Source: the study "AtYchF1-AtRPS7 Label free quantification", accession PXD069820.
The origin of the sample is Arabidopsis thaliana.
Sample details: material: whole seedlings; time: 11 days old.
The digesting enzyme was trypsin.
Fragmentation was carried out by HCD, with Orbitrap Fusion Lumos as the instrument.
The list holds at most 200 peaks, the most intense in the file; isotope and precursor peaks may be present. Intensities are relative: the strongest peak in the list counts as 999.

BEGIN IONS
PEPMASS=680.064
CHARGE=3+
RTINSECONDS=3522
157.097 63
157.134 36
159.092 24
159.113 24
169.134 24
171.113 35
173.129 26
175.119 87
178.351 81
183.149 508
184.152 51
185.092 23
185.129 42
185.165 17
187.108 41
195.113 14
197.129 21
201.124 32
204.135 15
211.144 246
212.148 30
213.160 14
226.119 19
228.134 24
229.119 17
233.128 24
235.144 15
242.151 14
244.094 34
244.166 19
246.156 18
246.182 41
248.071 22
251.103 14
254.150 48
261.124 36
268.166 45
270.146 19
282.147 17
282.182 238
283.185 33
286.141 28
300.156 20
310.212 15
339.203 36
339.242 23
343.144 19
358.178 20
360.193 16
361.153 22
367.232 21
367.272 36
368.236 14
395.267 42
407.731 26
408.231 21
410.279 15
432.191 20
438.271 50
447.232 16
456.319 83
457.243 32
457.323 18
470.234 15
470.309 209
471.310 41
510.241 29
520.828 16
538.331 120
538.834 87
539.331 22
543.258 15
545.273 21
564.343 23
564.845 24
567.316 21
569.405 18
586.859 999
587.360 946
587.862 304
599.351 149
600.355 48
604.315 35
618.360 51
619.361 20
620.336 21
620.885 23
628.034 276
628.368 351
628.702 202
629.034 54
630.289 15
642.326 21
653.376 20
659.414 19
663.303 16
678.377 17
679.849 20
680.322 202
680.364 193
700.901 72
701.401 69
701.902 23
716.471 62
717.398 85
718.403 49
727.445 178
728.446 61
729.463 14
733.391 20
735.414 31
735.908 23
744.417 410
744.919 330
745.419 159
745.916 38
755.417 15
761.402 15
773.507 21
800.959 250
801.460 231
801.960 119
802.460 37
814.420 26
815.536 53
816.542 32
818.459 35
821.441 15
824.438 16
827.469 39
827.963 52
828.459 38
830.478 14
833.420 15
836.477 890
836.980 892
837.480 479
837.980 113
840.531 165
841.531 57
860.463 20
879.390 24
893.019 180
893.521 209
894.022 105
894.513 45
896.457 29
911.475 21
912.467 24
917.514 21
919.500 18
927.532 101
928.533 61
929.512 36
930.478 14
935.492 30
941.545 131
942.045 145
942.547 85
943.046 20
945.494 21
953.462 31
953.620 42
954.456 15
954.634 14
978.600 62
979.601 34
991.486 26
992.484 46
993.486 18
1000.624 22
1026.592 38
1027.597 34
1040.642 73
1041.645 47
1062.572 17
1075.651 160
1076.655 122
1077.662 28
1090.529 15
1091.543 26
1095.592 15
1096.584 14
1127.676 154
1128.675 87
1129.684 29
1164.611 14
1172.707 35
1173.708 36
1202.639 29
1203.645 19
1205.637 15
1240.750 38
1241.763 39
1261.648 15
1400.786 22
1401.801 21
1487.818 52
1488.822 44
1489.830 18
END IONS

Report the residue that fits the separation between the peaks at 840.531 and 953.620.
The interval measures 113.089 and matches leucine or isoleucine (L/I), residue mass 113.084.

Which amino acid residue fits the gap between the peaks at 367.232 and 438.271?
The distance between the peaks is 71.039, which fits the residue mass of alanine (A), 71.037.

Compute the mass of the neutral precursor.
2037.170 Da. Working: subtract the proton mass 1.00728 from the m/z, then multiply by 3.

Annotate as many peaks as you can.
[(175.119, "y1 +R"), (470.309, "y4 +PVV"), (599.351, "y5 +E"), (727.445, "y6 +K"), (840.531, "y7 +L"), (953.620, "y8 +L"), (1040.642, "y9 +S"), (520.828, "y9 2+"), (1127.676, "y10 +S"), (564.343, "y10 2+"), (620.885, "y11 2+ +L"), (1400.786, "y12 +C(cam)"), (700.901, "y12 2+"), (1487.818, "y13 +S"), (744.417, "y13 2+"), (800.959, "y14 2+ +I"), (836.477, "y15 2+ +A"), (893.019, "y16 2+ +I"), (941.545, "y17 2+ +P"), (628.034, "y17 3+"), (157.097, "b2 +GV"), (254.150, "b3 +P"), (367.232, "b4 +I"), (438.271, "b5 +A"), (735.414, "y13-H2O 2+"), (827.469, "y15-H2O 2+"), (827.963, "y15-NH3 2+"), (339.242, "a4"), (410.279, "a5"), (157.134, "IA-CO internal"), (169.134, "VP-CO internal"), (173.129, "IS-CO internal"), (183.149, "PI-CO internal"), (185.129, "IA internal"), (197.129, "VP internal"), (201.124, "IS internal"), (211.144, "PI internal"), (248.071, "SC(cam) internal"), (282.182, "PIA internal"), (310.212, "VPI internal"), (343.144, "ISC(cam)-H2O internal"), (361.153, "ISC(cam) internal"), (395.267, "PIAI internal"), (432.191, "AISC(cam) internal"), (642.326, "PIAISC(cam) internal"), (184.152, "PI-CO internal isotope"), (212.148, "PI internal isotope"), (283.185, "PIA internal isotope"), (471.310, "y4 isotope"), (564.845, "y10 2+ isotope"), (600.355, "y5 isotope"), (628.368, "y17 3+ isotope"), (628.702, "y17 3+ 2nd isotope"), (629.034, "y17 3+ 3rd isotope"), (701.401, "y12 2+ isotope"), (701.902, "y12 2+ 2nd isotope"), (728.446, "y6 isotope"), (744.919, "y13 2+ isotope"), (745.419, "y13 2+ 2nd isotope"), (745.916, "y13 2+ 3rd isotope"), (801.460, "y14 2+ isotope"), (801.960, "y14 2+ 2nd isotope"), (802.460, "y14 2+ 3rd isotope"), (828.459, "y15-NH3 2+ isotope"), (836.980, "y15 2+ isotope"), (837.480, "y15 2+ 2nd isotope"), (837.980, "y15 2+ 3rd isotope"), (841.531, "y7 isotope"), (893.521, "y16 2+ isotope"), (894.022, "y16 2+ 2nd isotope"), (942.045, "y17 2+ isotope"), (942.547, "y17 2+ 2nd isotope"), (943.046, "y17 2+ 3rd isotope"), (1041.645, "y9 isotope"), (1128.675, "y10 isotope"), (1129.684, "y10 2nd isotope"), (1401.801, "y12 isotope"), (1488.822, "y13 isotope"), (1489.830, "y13 2nd isotope")]

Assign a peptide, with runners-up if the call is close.
GVPIAISC(cam)LSSLLKEPVVR (0.99)